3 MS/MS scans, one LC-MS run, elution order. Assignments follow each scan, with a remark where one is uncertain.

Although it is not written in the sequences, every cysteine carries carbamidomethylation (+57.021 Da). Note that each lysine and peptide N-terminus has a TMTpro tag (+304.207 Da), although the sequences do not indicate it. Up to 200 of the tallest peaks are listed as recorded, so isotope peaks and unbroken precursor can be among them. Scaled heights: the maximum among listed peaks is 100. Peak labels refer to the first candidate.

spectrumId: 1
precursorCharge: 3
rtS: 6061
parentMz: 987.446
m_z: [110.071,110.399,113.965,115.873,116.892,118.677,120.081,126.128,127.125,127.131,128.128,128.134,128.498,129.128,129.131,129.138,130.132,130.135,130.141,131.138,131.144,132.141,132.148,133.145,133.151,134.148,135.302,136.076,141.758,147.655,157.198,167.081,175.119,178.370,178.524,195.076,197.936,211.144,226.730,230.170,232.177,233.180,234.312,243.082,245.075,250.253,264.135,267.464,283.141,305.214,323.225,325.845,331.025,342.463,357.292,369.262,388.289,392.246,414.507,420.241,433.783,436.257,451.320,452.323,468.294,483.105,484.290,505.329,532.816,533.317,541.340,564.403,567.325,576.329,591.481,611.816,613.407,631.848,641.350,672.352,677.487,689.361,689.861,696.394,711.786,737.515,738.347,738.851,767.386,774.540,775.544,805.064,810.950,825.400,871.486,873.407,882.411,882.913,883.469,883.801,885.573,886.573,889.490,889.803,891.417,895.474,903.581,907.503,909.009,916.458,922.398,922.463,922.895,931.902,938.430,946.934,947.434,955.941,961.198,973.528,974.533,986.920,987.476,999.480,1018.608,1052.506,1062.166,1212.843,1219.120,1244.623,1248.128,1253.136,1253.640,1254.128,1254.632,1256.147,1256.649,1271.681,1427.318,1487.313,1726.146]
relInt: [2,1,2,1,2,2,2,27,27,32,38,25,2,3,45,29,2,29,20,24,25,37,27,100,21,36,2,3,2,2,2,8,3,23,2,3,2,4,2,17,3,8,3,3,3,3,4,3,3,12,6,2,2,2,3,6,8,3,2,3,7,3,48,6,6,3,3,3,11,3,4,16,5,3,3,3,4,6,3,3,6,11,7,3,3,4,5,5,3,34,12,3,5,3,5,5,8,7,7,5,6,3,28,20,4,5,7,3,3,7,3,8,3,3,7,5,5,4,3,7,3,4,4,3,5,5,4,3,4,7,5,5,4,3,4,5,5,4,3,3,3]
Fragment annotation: {"133.145": "tag reporter", "451.320": "y1", "129.131": "tag reporter", "128.128": "tag reporter", "132.141": "tag reporter", "134.148": "tag reporter", "774.540": "y4", "127.131": "tag reporter", "129.138": "tag reporter", "130.135": "tag reporter", "127.125": "tag reporter", "132.148": "tag reporter", "126.128": "tag reporter", "131.144": "tag reporter", "128.134": "tag reporter", "131.138": "tag reporter", "133.151": "tag reporter", "130.141": "tag reporter", "564.403": "y2", "305.214": "tag ion", "775.544": "y4 13C", "532.816": "b4-H3PO4++", "903.581": "y5", "433.783": "b2++", "452.323": "y1 13C", "677.487": "y3", "468.294": "b3-H3PO4++", "885.573": "y5-H2O", "369.262": "b1++", "567.325": "y7++", "738.347": "b7-H3PO4++", "1018.608": "y6", "738.851": "b7-H3PO4++ 13C", "737.515": "b1", "886.573": "y5-H2O 13C", "533.317": "b4-H3PO4++ 13C", "767.386": "y11-H3PO4++", "129.128": "tag reporter", "130.132": "tag reporter"}
Sequences that fit:
1. KES[Phospho]ES[Phospho]EDS[Phospho]SDDEPLIK [less likely, 35%]
2. KES[Phospho]ESEDS[Phospho]S[Phospho]DDEPLIK [less likely, 35%]
3. KES[Phospho]ES[Phospho]EDSS[Phospho]DDEPLIK [less likely, 25%]
Positional isomers that this scan does not fully resolve.
Protein's organism: Mus musculus

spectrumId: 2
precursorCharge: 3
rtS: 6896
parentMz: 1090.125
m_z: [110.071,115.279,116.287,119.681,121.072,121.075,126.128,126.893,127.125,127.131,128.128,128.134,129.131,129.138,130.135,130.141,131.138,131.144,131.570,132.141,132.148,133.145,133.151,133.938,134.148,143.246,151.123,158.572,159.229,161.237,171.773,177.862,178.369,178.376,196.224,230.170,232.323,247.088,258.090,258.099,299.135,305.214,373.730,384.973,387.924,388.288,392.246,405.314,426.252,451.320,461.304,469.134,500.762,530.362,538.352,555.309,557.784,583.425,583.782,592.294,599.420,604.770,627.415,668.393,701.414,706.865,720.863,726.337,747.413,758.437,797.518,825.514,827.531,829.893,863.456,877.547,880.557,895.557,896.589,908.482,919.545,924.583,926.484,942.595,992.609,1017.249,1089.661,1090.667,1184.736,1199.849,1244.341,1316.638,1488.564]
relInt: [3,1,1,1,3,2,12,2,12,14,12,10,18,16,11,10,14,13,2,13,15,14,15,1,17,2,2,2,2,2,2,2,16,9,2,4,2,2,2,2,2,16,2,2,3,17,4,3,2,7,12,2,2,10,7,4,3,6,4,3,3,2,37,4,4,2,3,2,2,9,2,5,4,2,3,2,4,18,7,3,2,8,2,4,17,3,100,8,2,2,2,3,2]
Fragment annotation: {"129.131": "tag reporter", "134.148": "tag reporter", "305.214": "tag ion", "129.138": "tag reporter", "132.148": "tag reporter", "133.151": "tag reporter", "133.145": "tag reporter", "127.131": "tag reporter", "131.138": "tag reporter", "131.144": "tag reporter", "132.141": "tag reporter", "128.128": "tag reporter", "126.128": "tag reporter", "127.125": "tag reporter", "130.135": "tag reporter", "128.134": "tag reporter", "130.141": "tag reporter", "758.437": "y4", "538.352": "y2", "451.320": "y1", "555.309": "b2", "668.393": "b3", "392.246": "b1", "701.414": "y3", "908.482": "b6-H2O", "110.071": "imm(H)", "557.784": "y7-H2O++", "1316.638": "y9", "500.762": "y6-H2O++", "926.484": "b6"}
Sequences that fit:
1. SYIGSNHS[Phospho]S[Phospho]LGSMS[Phospho]PSNMEGYSK [less likely, 30%]
2. SYIGSNHS[Phospho]SLGS[Phospho]MS[Phospho]PSNMEGYSK [less likely, 20%]
3. SYIGSNHSS[Phospho]LGS[Phospho]MS[Phospho]PSNMEGYSK [less likely, 10%]
4. SYIGSNHS[Phospho]S[Phospho]LGS[Phospho]MSPSNMEGYSK [less likely, 5%]
Positional isomers that this scan does not fully resolve.

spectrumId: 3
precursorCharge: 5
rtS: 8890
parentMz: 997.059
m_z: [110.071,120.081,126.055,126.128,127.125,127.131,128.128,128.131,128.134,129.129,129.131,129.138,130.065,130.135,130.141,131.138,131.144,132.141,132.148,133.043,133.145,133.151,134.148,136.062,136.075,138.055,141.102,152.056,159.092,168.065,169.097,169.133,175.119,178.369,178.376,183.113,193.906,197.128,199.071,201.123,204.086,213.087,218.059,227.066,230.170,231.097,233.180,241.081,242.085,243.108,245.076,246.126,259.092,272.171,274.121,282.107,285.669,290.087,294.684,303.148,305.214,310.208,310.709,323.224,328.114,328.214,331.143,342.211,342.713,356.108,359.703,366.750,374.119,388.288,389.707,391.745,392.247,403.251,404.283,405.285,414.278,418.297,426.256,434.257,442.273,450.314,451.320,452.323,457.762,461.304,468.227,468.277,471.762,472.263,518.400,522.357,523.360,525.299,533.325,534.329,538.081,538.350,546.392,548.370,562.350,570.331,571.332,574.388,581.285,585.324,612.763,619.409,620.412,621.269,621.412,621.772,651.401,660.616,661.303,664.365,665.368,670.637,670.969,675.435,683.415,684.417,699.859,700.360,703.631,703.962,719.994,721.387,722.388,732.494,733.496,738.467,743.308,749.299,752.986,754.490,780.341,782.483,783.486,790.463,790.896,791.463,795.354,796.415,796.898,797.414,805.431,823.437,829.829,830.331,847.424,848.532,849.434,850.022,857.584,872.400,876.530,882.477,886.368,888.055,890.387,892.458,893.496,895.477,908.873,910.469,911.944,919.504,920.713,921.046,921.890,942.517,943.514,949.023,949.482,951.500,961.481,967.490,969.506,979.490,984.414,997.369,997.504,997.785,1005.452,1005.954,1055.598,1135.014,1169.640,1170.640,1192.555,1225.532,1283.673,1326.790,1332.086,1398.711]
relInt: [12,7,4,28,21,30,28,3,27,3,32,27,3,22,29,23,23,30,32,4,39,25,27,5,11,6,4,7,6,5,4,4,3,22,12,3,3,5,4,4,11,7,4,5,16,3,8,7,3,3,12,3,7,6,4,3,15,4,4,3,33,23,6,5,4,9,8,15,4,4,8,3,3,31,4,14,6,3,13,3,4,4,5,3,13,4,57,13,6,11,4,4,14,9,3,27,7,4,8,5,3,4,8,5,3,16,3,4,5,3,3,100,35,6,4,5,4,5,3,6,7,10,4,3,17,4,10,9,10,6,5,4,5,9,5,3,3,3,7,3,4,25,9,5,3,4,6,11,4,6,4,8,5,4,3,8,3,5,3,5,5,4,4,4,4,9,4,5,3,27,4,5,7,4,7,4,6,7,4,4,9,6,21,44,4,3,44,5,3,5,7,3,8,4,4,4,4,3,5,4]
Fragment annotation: {"619.409": "y3", "451.320": "y1", "133.145": "tag reporter", "620.412": "y3 13C", "305.214": "tag ion", "132.148": "tag reporter", "129.131": "tag reporter", "132.141": "tag reporter", "127.131": "tag reporter", "130.141": "tag reporter", "128.128": "tag reporter", "126.128": "tag reporter", "128.134": "tag reporter", "134.148": "tag reporter", "129.138": "tag reporter", "522.357": "y2", "133.151": "tag reporter", "782.483": "b4", "131.144": "tag reporter", "131.138": "tag reporter", "310.208": "y3++", "130.135": "tag reporter", "127.125": "tag reporter", "683.415": "b3", "570.331": "b2", "285.669": "b2++", "342.211": "b3++", "471.762": "b5++", "391.745": "b4++", "442.273": "b1", "452.323": "y1 13C", "110.071": "imm(H)", "699.859": "b9++", "472.263": "b5++ 13C", "783.486": "b4 13C", "732.494": "y4", "700.360": "b9++ 13C", "331.143": "int(LCG)", "1169.640": "b7", "523.360": "y2 13C", "1055.598": "b6", "310.709": "y3++ 13C", "392.247": "b4++ 13C", "733.496": "y4 13C", "790.463": "int(DEIK)", "342.713": "b3++ 13C", "1398.711": "b9", "1170.640": "b7 13C", "942.517": "b5", "414.278": "a1", "621.412": "y3 13C2", "684.417": "b3 13C", "791.463": "int(DEIK) 13C", "356.108": "int(EED-H2O)", "1283.673": "b8", "133.043": "imm(C(cam))", "585.324": "b7++", "366.750": "y4++", "374.119": "int(EED)", "675.435": "int(EIK)", "754.490": "a4", "571.332": "b2 13C", "129.129": "tag reporter", "128.131": "tag reporter"}
Sequences that fit:
1. HQIVCINNDLS[Phospho]EEES[Phospho]DDES[Phospho]EEDEIKLCGILPAK [more likely than not, 70%]

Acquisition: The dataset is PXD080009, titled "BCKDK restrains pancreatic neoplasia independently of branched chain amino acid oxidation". The sample was sourced from Mus musculus. Sample conditions: material: pancreas tissue; extract: phosphopeptide enrichment (Fe-NTA). The peptides result from digestion with trypsin. Recorded with HCD fragmentation (instrument: Orbitrap Fusion Lumos).